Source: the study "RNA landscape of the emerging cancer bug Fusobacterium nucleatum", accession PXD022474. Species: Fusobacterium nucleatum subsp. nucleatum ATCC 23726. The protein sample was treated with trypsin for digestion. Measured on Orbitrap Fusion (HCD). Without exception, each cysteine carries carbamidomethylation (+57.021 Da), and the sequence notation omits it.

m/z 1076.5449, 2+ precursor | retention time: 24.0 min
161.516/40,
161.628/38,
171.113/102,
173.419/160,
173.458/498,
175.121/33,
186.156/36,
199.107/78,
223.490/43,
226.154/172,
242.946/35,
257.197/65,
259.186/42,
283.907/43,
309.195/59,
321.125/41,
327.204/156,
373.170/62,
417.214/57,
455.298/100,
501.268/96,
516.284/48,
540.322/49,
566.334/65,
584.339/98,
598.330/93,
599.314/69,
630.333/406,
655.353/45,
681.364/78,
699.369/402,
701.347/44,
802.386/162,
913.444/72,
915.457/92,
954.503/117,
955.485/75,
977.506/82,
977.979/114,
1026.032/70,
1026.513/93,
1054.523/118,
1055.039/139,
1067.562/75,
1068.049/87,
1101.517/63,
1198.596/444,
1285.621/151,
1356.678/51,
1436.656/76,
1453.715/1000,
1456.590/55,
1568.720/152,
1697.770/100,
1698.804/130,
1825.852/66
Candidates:
1) TPKKEDPASPWLGDNVNAGR, 99%
PTMs: none
Molecular formula: C93H146N28O31
Monoisotopic mass: 2151.0709 Da
Precursor error: +2.0 ppm
Bond coverage: 15 of 19
Protein's organism: Fusobacterium nucleatum
Residues the ladder does not order: P10-W11, G13-D14, N17-G19
Fragment matches: 1453.715 is y14, 1198.596 is y11, 630.333 is y6, 699.369 is b6, 226.154 is internal PK, 802.386 is y8, 327.204 is b3, 1568.720 is y15, 1285.621 is y12, 954.503 is b9, 171.113 is a2, 1697.770 is y16, 455.298 is b4, 584.339 is b5, 501.268 is internal KKED, 915.457 is y9, 1068.049 is precursor-NH3++, 977.506 is y18++, 681.364 is b6-H2O, 199.107 is b2, 913.444 is y17++, 1026.032 is y19++, 1825.852 is y17, 257.197 is internal KK, 566.334 is b5-H2O, 373.170 is internal KED, 309.195 is b3-H2O, 417.214 is y4, 1356.678 is y13, 516.284 is y5, 175.121 is y1